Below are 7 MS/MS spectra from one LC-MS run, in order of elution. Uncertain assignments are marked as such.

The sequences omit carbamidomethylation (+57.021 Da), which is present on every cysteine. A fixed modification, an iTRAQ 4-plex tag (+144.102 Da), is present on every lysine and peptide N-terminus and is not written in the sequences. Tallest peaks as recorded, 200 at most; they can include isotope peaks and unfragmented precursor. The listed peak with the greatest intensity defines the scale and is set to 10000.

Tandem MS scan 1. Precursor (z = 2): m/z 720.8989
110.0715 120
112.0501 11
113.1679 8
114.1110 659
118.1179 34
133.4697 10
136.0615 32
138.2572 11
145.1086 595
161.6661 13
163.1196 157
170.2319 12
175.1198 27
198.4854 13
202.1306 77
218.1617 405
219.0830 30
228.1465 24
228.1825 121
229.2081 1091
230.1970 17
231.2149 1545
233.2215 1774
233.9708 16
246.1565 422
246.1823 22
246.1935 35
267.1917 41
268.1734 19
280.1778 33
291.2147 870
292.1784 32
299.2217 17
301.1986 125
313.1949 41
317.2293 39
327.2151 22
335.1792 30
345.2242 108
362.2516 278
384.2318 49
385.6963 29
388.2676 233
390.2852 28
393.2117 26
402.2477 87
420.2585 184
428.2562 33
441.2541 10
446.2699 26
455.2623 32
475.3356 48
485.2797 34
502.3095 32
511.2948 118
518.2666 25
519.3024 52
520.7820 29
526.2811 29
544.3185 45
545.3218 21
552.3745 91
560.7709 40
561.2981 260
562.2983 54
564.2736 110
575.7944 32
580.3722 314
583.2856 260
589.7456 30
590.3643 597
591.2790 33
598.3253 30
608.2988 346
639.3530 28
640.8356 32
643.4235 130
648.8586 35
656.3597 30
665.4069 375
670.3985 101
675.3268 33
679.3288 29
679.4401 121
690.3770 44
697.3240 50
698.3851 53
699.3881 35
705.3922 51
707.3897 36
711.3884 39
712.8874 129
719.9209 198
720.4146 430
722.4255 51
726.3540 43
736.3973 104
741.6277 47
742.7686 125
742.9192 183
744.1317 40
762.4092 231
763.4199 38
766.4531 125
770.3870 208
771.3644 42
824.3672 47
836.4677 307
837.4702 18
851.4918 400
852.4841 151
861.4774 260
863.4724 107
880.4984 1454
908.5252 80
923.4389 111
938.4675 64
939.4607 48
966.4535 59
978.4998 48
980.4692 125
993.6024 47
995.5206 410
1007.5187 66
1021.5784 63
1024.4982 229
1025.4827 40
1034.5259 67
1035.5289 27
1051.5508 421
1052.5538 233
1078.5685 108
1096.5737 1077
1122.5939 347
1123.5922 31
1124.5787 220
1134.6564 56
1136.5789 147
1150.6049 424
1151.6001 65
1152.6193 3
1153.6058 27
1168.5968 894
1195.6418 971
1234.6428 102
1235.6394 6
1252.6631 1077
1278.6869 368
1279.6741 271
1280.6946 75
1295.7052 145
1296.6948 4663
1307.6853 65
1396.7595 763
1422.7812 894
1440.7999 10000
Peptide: not identified

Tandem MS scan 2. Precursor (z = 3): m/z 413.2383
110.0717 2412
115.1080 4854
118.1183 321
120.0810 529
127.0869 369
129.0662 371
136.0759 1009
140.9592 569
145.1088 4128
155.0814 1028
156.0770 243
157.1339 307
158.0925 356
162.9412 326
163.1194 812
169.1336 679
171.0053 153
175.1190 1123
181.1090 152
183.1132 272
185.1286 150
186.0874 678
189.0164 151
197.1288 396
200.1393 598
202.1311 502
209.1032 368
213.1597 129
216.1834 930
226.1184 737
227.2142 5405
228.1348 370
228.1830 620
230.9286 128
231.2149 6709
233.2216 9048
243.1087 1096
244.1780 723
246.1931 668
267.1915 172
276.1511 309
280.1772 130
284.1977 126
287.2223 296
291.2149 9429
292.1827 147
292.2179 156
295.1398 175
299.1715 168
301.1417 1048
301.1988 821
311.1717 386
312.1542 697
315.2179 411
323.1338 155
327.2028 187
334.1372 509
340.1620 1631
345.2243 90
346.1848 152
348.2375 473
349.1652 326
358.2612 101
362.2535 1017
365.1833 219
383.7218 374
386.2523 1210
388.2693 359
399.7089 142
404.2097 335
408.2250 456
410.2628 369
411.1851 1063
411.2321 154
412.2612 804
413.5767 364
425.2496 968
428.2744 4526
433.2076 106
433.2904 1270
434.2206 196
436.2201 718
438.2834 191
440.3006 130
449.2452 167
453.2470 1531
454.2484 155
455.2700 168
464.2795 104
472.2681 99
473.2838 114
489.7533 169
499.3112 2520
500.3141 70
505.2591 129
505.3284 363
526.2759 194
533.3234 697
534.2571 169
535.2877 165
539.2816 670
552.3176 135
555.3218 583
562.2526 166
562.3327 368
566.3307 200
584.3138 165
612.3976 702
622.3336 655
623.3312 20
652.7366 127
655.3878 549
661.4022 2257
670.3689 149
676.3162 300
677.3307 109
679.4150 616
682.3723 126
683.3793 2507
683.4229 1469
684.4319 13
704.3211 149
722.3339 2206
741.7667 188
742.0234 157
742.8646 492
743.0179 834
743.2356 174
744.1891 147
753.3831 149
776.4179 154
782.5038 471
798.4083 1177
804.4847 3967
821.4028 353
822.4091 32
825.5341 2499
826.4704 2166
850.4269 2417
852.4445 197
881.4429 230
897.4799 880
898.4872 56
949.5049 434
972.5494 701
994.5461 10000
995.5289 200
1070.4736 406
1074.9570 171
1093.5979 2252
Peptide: VPVDVEAAK with a sodium ion in place of a proton (+21.982 Da) (unlocalised) (prob. 0.90)
What each peak is: 291.2149 [y1], 362.2535 [y2], 433.2904 [y3], 584.3138 [y4], 683.3793 [y5], 798.4083 [y6], 399.7089 [y6^2], 897.4799 [y7], 449.2452 [y7^2], 244.1780 [b1], 440.3006 [b3], 555.3218 [b4], 345.2243 [y2-NH3], 216.1834 [a1], 312.1542 [internal-PVD], 562.2526 [internal-PVDVE(na)], 145.1088 [tag ion], 115.1080 [tag reporter], 292.2179 [y1+i], 898.4872 [y7+i]

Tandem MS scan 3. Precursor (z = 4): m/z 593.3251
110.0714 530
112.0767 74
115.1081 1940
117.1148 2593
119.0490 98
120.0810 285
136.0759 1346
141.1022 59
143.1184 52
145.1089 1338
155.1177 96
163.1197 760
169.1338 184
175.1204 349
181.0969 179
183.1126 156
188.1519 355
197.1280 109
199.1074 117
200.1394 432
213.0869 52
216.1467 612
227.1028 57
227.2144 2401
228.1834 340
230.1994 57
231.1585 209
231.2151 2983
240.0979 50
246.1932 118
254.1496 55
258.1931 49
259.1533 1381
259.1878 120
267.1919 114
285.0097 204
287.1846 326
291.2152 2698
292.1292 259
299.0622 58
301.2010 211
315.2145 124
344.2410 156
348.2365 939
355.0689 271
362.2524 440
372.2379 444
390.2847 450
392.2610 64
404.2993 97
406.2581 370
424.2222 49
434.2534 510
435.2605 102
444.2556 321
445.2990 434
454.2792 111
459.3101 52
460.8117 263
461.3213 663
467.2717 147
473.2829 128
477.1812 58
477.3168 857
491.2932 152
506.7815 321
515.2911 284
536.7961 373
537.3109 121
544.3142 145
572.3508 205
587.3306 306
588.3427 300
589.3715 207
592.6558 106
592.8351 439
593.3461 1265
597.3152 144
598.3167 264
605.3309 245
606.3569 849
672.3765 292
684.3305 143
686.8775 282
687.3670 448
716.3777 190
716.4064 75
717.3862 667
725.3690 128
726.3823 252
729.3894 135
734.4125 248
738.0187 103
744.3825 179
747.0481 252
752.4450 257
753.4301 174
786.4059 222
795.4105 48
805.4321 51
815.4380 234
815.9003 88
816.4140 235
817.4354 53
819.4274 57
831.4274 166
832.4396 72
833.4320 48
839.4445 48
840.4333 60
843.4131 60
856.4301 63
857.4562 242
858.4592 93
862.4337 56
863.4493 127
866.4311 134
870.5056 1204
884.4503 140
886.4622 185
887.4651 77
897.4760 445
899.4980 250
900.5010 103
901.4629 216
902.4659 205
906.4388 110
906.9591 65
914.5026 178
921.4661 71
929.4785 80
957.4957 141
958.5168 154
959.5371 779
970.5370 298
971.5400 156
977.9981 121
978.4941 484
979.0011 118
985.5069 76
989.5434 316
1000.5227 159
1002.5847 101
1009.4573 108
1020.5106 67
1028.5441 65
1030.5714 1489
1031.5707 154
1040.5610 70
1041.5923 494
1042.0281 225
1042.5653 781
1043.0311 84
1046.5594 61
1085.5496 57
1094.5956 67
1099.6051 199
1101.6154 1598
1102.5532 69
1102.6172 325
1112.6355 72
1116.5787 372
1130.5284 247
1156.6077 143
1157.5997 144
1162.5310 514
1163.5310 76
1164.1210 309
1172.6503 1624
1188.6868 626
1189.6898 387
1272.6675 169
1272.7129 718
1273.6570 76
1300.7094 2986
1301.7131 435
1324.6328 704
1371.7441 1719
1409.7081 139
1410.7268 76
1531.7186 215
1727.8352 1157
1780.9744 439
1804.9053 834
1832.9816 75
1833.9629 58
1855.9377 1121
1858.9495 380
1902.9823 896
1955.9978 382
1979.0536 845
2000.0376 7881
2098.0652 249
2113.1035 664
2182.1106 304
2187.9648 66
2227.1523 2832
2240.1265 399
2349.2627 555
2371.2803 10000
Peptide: AVEAGDKAAAQAVYQESVK at M+3 (prob. 0.80); alternatively AVEAGDKAAAQ(deam)AVYQESVK at M+2 (prob. 0.10)
Either deamidation, or the instrument picked a heavier isotope.
What each peak is (first sequence): 291.2152 [y1], 390.2847 [y2], 477.3168 [y3], 606.3569 [y4], 734.4125 [y5], 897.4760 [y6], 598.3167 [y9^2], 216.1467 [b1], 315.2145 [b2], 444.2556 [b3], 515.2911 [b4], 959.5371 [b7], 1030.5714 [b8], 1101.6154 [b9], 1172.6503 [b10], 1300.7094 [b11], 1371.7441 [b12], 817.4354 [b14^2], 459.3101 [y3-H2O], 588.3427 [y4-H2O], 716.4064 [y5-H2O], 717.3862 [y5-NH3], 506.7815 [b8-H2O^2], 188.1519 [a1], 1002.5847 [a8], 1272.7129 [a11], 136.0759 [immonium Y], 145.1089 [tag ion], 115.1081 [tag reporter], 117.1148 [tag reporter], 1031.5707 [b8+i], 1102.6172 [b9+i], 1301.7131 [b11+i]

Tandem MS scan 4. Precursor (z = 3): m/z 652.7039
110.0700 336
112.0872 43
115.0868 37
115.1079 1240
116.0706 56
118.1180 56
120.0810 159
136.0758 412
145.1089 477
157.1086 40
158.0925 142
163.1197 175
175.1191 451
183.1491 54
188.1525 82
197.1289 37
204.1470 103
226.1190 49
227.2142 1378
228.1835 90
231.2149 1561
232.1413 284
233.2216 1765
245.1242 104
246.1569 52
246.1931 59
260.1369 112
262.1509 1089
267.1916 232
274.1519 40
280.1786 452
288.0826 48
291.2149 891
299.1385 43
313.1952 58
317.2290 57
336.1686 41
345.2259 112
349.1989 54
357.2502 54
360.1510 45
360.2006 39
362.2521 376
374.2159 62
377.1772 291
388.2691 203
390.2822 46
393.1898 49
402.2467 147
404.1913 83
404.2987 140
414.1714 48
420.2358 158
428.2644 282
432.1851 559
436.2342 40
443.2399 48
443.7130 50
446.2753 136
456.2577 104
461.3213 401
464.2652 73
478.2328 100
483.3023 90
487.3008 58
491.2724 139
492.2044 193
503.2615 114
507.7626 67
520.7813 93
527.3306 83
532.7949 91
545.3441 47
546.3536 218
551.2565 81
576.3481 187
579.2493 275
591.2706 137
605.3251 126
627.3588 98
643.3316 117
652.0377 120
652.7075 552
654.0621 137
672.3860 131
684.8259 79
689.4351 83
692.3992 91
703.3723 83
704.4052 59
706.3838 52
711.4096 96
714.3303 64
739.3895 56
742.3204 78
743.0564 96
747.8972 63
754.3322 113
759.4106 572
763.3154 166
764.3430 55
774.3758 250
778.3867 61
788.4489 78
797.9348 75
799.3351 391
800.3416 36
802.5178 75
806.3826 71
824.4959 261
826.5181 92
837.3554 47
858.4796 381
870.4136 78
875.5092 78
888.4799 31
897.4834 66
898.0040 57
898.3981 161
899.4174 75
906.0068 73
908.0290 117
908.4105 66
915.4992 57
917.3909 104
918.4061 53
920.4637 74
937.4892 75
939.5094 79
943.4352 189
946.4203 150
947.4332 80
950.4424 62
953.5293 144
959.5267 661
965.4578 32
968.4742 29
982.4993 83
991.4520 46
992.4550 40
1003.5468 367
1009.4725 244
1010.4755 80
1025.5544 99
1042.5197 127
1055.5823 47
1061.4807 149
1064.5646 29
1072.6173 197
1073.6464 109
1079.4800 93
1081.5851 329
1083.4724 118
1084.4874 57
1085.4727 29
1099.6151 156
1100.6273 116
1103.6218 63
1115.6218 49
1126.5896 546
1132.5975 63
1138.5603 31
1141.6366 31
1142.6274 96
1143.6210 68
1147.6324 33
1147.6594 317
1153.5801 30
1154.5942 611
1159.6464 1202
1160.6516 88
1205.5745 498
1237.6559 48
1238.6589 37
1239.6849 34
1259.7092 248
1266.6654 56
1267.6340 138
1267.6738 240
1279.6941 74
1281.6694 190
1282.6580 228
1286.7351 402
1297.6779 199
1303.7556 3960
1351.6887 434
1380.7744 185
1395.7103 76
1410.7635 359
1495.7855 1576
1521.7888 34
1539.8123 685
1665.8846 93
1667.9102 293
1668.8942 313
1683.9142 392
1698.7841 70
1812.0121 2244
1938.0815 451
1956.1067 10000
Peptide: KEISEQELLDVAK and a sodium ion in place of a proton (+21.982 Da), position not fixed by the fragments (prob. 0.90)
What each peak is: 291.2149 [y1], 362.2521 [y2], 461.3213 [y3], 576.3481 [y4], 689.4351 [y5], 345.2259 [y5^2], 802.5178 [y6], 953.5293 [y7], 1081.5851 [y8], 1297.6779 [y10], 1410.7635 [y11], 1539.8123 [y12], 546.3536 [b2], 875.5092 [b5], 1154.5942 [b7], 1267.6738 [b8], 1380.7744 [b9], 1495.7855 [b10], 797.9348 [b11^2], 1665.8846 [b12], 1064.5646 [y8-NH3], 532.7949 [y8-NH3^2], 1521.7888 [y12-H2O], 858.4796 [b5-NH3], 739.3895 [b10-H2O^2], 1239.6849 [a8], 652.7075 [p^3], 1956.1067 [p], 145.1089 [tag ion], 115.1079 [tag reporter]

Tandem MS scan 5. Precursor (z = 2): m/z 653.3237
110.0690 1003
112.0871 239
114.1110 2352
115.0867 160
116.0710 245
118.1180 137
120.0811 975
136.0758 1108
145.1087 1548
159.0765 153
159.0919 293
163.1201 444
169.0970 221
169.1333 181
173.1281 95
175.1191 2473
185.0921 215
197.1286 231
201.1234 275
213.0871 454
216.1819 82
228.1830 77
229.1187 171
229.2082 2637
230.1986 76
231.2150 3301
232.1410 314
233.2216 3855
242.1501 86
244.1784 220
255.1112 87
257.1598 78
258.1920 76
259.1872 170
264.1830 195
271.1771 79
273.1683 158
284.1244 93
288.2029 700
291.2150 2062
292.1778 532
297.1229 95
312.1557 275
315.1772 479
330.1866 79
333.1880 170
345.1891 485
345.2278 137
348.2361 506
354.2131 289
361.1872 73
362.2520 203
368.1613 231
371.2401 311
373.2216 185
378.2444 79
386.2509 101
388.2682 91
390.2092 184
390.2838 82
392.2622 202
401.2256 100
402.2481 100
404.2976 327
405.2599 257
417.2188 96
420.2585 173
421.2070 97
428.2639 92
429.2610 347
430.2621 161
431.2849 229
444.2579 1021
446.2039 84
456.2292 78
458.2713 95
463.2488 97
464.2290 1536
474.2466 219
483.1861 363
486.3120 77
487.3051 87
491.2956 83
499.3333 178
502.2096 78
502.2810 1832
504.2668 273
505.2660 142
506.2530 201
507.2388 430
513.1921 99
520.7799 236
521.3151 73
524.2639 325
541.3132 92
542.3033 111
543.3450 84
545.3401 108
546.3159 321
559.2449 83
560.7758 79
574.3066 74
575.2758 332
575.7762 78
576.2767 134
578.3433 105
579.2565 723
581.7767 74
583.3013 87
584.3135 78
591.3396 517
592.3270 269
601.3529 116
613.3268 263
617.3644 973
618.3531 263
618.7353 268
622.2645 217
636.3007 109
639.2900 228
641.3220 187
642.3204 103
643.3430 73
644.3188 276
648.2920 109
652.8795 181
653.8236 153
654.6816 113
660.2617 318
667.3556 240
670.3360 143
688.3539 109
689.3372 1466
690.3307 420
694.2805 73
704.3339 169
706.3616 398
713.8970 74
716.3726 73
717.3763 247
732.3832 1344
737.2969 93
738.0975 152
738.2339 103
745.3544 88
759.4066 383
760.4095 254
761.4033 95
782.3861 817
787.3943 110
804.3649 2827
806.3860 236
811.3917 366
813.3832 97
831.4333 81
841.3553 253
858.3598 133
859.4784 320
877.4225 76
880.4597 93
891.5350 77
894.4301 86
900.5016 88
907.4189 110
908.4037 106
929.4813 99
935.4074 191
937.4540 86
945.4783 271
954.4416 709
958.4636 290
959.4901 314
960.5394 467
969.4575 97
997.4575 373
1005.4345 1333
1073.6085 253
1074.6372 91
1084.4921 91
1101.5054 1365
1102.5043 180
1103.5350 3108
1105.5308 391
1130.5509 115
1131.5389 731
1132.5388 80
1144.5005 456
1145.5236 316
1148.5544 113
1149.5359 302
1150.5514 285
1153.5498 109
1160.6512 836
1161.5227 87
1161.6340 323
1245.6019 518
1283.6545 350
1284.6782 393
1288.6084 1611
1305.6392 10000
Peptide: FIFDDMPVR, carrying a sodium ion in place of a proton (+21.982 Da) at an undetermined site (prob. 0.90)
What each peak is: 175.1191 [y1], 371.2401 [y3], 502.2810 [y4], 639.2900 [y5], 292.1778 [b1], 405.2599 [b2], 667.3556 [b4], 804.3649 [b5], 935.4074 [b6], 257.1598 [y2-NH3], 354.2131 [y3-NH3], 622.2645 [y5-NH3], 737.2969 [y6-NH3], 264.1830 [a1], 644.3188 [p-H2O^2], 1305.6392 [p], 112.0871 [immonium R-NH3], 120.0811 [immonium F], 145.1087 [tag ion], 114.1110 [tag reporter]

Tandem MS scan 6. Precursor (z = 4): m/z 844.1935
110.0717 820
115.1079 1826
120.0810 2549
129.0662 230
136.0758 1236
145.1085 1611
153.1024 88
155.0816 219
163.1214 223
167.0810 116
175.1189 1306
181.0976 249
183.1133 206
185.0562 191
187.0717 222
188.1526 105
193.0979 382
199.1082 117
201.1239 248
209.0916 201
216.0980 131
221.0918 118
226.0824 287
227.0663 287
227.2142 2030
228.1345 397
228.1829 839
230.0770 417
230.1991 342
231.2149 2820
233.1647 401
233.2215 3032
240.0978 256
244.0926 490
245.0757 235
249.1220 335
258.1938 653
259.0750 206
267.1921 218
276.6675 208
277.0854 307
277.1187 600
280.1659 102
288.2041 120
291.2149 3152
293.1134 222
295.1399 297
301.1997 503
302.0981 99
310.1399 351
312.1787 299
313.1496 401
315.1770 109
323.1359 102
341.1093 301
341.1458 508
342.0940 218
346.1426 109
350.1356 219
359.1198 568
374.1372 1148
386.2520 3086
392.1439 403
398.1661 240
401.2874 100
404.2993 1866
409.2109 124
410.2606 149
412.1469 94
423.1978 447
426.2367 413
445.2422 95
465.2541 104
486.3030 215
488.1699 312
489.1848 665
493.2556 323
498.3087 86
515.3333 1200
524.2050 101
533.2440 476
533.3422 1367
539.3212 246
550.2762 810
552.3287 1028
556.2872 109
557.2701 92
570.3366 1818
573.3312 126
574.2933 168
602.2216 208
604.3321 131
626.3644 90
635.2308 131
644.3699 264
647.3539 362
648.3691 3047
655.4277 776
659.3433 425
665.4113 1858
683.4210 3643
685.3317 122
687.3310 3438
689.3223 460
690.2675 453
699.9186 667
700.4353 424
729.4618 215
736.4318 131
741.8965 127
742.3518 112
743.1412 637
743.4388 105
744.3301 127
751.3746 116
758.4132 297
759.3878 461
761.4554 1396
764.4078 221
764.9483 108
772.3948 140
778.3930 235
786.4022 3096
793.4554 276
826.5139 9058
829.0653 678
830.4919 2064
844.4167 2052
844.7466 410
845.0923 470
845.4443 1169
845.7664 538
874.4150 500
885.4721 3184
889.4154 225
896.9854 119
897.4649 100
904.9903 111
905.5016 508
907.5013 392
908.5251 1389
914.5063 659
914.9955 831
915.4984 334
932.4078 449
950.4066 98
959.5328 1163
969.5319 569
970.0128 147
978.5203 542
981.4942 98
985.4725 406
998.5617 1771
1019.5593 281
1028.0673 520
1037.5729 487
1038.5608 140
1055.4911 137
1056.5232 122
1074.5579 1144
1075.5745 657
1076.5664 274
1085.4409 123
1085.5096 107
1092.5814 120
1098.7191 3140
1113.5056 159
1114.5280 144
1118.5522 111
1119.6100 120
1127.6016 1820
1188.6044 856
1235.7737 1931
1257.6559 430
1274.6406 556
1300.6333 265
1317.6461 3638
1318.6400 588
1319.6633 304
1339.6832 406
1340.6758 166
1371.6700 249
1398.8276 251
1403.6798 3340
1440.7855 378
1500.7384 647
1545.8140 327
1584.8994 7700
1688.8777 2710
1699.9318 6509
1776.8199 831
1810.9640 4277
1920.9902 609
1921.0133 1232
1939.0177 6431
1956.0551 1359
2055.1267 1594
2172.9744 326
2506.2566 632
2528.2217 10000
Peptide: IQPSLFEDNEVQQN(deam)GEYHKPTLNLLR at M+2 (prob. 0.90)
What each peak is: 175.1189 [y1], 288.2041 [y2], 401.2874 [y3], 515.3333 [y4], 729.4618 [y6], 826.5139 [y7], 1098.7191 [y8], 1235.7737 [y9], 1398.8276 [y10], 699.9186 [y10^2], 1584.8994 [y12], 1699.9318 [y13], 914.5063 [y14^2], 1956.0551 [y15], 978.5203 [y15^2], 2055.1267 [y16], 1028.0673 [y16^2], 1092.5814 [y17^2], 258.1938 [b1], 386.2520 [b2], 570.3366 [b4], 683.4210 [b5], 830.4919 [b6], 959.5328 [b7], 1074.5579 [b8], 1188.6044 [b9], 1317.6461 [b10], 498.3087 [y4-NH3], 1810.9640 [y14-NH3], 905.5016 [y14-H2O^2], 1939.0177 [y15-NH3], 969.5319 [y15-H2O^2], 970.0128 [y15-NH3^2], 1019.5593 [y16-NH3^2], 552.3287 [b4-H2O], 665.4113 [b5-H2O], 1300.6333 [b10-NH3], 2528.2217 [b19-H2O], 230.1991 [a1], 655.4277 [a5], 181.0976 [internal-PT-H2O], 183.1133 [internal-SL-H2O], 187.0717 [internal-GE], 199.1082 [internal-PT], 201.1239 [internal-SL], 216.0980 [internal-NE-CO], 226.0824 [internal-NE-H2O], 227.0663 [internal-ED-H2O], 228.1345 [internal-VQ], 230.0770 [internal-DN], 244.0926 [internal-NE], 245.0757 [internal-ED], 249.1220 [internal-FE-CO], 277.1187 [internal-FE], 293.1134 [internal-EY], 295.1399 [internal-QPS-H2O], 302.0981 [internal-N(deam)GE], 313.1496 [internal-QPS], 341.1093 [internal-EDN-H2O], 350.1356 [internal-GEY], 359.1198 [internal-EDN], 374.1372 [internal-FED-H2O], 392.1439 [internal-FED], 410.2606 [internal-HK], 426.2367 [internal-QPSL], 445.2422 [internal-PSLF], 539.3212 [internal-PTLNL], 573.3312 [internal-YHK], 110.0717 [immonium H], 120.0810 [immonium F], 136.0758 [immonium Y], 145.1085 [tag ion], 115.1079 [tag reporter], 1318.6400 [b10+i]

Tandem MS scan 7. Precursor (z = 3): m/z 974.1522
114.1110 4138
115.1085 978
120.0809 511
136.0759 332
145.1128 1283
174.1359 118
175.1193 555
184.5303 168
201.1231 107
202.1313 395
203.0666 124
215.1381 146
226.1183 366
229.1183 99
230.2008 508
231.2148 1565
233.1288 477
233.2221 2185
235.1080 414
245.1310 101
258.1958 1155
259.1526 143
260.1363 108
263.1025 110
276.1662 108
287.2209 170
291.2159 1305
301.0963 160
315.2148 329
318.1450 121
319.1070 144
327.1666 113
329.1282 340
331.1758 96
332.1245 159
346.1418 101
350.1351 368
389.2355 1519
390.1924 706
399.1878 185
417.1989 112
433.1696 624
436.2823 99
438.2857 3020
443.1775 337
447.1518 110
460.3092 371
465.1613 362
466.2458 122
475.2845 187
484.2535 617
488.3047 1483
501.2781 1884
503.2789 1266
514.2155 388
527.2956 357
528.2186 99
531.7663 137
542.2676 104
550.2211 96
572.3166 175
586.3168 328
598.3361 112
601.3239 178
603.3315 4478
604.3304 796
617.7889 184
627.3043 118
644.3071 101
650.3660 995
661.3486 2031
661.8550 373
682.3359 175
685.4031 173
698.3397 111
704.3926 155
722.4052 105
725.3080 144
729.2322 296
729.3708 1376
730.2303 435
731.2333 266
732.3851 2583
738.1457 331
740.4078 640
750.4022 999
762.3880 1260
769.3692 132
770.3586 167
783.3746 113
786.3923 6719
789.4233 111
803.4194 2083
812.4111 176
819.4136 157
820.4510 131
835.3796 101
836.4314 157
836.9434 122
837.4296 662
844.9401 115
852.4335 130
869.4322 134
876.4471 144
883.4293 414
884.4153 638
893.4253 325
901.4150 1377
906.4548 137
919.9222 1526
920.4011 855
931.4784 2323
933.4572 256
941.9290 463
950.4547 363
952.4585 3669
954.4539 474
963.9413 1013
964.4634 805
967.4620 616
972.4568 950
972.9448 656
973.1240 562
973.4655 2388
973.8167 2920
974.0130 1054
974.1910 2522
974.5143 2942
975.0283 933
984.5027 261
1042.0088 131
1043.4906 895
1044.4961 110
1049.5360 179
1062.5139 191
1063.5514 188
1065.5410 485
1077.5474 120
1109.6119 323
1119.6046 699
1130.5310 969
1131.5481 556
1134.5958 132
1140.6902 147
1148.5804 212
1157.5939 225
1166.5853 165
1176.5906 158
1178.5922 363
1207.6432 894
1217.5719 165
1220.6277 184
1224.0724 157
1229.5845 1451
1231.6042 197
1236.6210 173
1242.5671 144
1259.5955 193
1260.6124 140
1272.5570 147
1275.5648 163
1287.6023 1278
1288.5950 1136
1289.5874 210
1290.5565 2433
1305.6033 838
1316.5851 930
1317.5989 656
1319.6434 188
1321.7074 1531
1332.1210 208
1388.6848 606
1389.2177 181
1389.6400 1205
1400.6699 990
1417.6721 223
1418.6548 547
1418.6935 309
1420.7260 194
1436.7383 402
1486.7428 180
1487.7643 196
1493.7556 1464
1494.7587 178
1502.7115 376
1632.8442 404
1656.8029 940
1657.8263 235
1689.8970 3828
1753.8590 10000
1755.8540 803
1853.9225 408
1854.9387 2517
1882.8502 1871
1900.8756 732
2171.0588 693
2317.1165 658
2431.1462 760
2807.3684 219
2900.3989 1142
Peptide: LMVDFSDITPYGDTTAQNRPDFK at M+1 (prob. 0.99)
What each peak is: 291.2159 [y1], 438.2857 [y2], 650.3660 [y4], 1119.6046 [y8], 1321.7074 [y10], 661.3486 [y10^2], 1436.7383 [y11], 1493.7556 [y12], 1656.8029 [y13], 1753.8590 [y14], 1854.9387 [y15], 984.5027 [y16^2], 1042.0088 [y17^2], 2317.1165 [y19], 258.1958 [b1], 389.2355 [b2], 488.3047 [b3], 603.3315 [b4], 750.4022 [b5], 837.4296 [b6], 952.4585 [b7], 1065.5410 [b8], 1166.5853 [b9], 732.3851 [b5-H2O], 819.4136 [b6-H2O], 1148.5804 [b9-H2O], 230.2008 [a1], 460.3092 [a3], 722.4052 [a5], 973.8167 [p^3], 201.1231 [internal-DI-CO], 203.0666 [internal-SD], 215.1381 [internal-IT], 229.1183 [internal-DI], 235.1080 [internal-FS], 263.1025 [internal-DF], 318.1450 [internal-PYG], 332.1245 [internal-DFS-H2O], 346.1418 [internal-MVD], 350.1351 [internal-DFS], 417.1989 [internal-SDIT], 465.1613 [internal-DFSD], 120.0809 [immonium F], 136.0759 [immonium Y], 114.1110 [tag reporter], 115.1085 [tag reporter], 604.3304 [b4+i], 661.8550 [y10^2+i], 1494.7587 [y12+i]

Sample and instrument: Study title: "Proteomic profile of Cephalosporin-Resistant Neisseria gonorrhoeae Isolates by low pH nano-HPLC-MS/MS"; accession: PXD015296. Sample origin: Neisseria gonorrhoeae. Recorded for this sample: material: cells; medium: GC agar; time: 20 h growth; extract: whole-cell lysate, tryptic peptides; itraq channels: reference strain ATCC 49226 (114) and three cephalosporin-resistant clinical isolates (115, 116, 117). Proteolysis: trypsin. The mass spectrometer used for acquisition was Q Exactive.